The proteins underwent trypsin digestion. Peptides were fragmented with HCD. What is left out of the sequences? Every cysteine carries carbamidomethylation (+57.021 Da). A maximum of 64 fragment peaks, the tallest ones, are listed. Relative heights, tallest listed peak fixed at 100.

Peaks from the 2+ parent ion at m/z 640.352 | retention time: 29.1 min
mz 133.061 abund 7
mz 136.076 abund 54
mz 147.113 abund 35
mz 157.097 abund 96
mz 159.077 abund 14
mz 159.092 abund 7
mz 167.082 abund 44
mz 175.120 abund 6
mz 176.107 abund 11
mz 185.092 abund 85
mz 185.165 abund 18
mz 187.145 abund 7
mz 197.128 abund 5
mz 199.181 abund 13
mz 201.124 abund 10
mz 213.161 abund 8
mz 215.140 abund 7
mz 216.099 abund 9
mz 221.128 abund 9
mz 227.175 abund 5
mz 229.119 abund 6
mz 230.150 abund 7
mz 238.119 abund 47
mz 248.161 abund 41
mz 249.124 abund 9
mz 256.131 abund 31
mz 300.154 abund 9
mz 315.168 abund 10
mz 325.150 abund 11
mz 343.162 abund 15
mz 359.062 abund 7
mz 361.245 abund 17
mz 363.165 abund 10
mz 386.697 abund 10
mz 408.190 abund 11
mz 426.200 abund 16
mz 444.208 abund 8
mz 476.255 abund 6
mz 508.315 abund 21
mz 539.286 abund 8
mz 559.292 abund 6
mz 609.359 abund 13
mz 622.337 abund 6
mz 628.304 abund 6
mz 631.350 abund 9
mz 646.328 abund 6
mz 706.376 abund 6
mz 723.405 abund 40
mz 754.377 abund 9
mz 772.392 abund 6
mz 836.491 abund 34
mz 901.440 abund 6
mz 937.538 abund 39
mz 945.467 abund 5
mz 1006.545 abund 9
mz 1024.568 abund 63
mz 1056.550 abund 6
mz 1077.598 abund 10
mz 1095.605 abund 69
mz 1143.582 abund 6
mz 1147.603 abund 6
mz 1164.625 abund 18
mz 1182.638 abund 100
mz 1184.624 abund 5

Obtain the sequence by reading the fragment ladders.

Precursor neutral mass is 1278.689 Da (m/z 640.352, charge state 2+).

y ladder, starting at 19.018 for water plus a proton, read from the C-terminus:
y1 147.113: +128.095 = K
y2 248.161: +101.048 = T
y3 361.245: +113.084 = L/I
y4 508.315: +147.070 = F
y5 609.359: +101.044 = T
y6 723.405: +114.046 = N
y7 836.491: +113.086 = L/I
y8 937.538: +101.047 = T
y9 1024.568: +87.030 = S
y10 1095.605: +71.037 = A
y11 1182.638: +87.033 = S
Taking the last y ion from MH+ leaves 97.06 = P

b series from the N-terminal end, starting value H+ (1.007):
b2 185.092: +184.085 = a gap, perhaps P + S
b3 256.131: +71.039 = A
b4 343.162: +87.031 = S
b5 444.208: +101.046 = T
b(n) 772.392: +328.184 = residues left unassigned

The matched sequence, PSASTINTFLTK, has a theoretical mass of 1278.682 Da. Caveat: nothing in these steps tells L from I.

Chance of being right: 0.99
Matched peaks: 1182.638 [y11] | 157.097 [a2] | 185.092 [b2] | 1095.605 [y10] | 1024.568 [y9] | 238.119 [b3-H2O] | 167.082 [b2-H2O] | 248.161 [y2] | 723.405 [y6] | 937.538 [y8] | 147.113 [y1] | 836.491 [y7] | 256.131 [b3] | 508.315 [y4] | 1164.625 [y11-H2O] | 361.245 [y3] | 426.200 [b5-H2O] | 343.162 [b4] | 159.077 [int(SA)] | 609.359 [y5] | 325.150 [b4-H2O] | 1077.598 [y10-H2O] | 315.168 [a4] | 363.165 [int(NTF)] | 631.350 [precursor-H2O^2+] | 216.099 [int(NT)] | 249.124 [int(TF)] | 754.377 [b8-H2O] | 221.128 [int(TF-CO)] | 539.286 [b6-H2O] | 444.208 [b5] | 187.145 [int(TI-CO)] | 215.140 [int(TI)] | 230.150 [y2-H2O] | 706.376 [y6-NH3] | 772.392 [b8] | 901.440 [b9-H2O] | 197.128 [int(TI-H2O)]